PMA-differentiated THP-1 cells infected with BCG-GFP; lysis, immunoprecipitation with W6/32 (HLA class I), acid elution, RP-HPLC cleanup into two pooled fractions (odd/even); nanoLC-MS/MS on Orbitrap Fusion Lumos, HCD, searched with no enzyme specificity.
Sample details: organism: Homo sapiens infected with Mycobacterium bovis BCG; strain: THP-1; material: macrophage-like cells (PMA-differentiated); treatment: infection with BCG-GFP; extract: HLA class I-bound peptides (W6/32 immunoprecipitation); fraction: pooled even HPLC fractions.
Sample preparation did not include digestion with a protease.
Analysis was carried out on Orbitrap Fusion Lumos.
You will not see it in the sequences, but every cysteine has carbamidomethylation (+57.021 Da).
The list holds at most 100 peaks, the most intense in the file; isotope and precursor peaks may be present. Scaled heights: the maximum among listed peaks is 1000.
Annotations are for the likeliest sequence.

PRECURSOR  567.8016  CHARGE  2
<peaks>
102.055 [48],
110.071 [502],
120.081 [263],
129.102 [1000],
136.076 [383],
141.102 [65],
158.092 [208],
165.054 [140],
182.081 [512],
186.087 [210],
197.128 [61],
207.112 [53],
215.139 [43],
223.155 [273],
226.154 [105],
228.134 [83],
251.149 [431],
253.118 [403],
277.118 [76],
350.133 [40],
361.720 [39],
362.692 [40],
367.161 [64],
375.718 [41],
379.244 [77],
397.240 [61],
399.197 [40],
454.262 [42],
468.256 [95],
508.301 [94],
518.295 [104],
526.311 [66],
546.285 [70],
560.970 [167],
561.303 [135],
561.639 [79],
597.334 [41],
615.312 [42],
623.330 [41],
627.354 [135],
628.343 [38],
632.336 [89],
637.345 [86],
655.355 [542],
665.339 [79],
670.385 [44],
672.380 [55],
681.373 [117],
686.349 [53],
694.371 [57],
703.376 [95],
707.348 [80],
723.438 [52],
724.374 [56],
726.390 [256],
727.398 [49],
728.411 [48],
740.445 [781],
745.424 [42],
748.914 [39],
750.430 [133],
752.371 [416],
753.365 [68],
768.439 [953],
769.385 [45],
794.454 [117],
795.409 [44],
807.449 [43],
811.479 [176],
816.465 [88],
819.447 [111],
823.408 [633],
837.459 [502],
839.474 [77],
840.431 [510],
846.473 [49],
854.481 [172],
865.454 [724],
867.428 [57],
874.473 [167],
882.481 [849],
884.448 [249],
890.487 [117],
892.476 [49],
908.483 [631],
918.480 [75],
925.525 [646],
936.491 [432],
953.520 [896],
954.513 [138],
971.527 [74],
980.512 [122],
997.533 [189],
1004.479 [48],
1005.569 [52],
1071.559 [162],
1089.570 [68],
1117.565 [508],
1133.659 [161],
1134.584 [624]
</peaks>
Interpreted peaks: 182.081 y1+ +Y; 253.118 y2+ +A; 367.161 y3+ +N; 884.448 y7+; 997.533 y8+ +L; 251.149 b2+ +HL; 379.244 b3+ +K; 526.311 b4+ +F; 655.355 b5+ +E; 768.439 b6+ +I; 882.481 b7+ +N; 953.520 b8+ +A; 350.133 y3-NH3+; 867.428 y7-NH3+; 980.512 y8-NH3+; 508.301 b4-H2O+; 637.345 b5-H2O+; 750.430 b6-H2O+; 375.718 b6-H2O++; 865.454 b7-NH3+; 936.491 b8-NH3+; 468.256 b8-H2O++; 223.155 a2+; 740.445 a6+; 854.481 a7+; 925.525 a8+; 158.092 internal NA-CO; 186.087 internal NA; 228.134 internal IN; 277.118 internal FE; 518.295 internal LKFE; 102.055 imm E; 110.071 imm H; 120.081 imm F; 136.076 imm Y
Plausible peptides:
1. HLKFEINAY [confident]
Modified residues: none | Formula: C54H79N13O14 | Calculated mass: 1133.5869 Da | Share of listed intensity explained: 53% | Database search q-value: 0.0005 | Observed mass: 1133.589 Da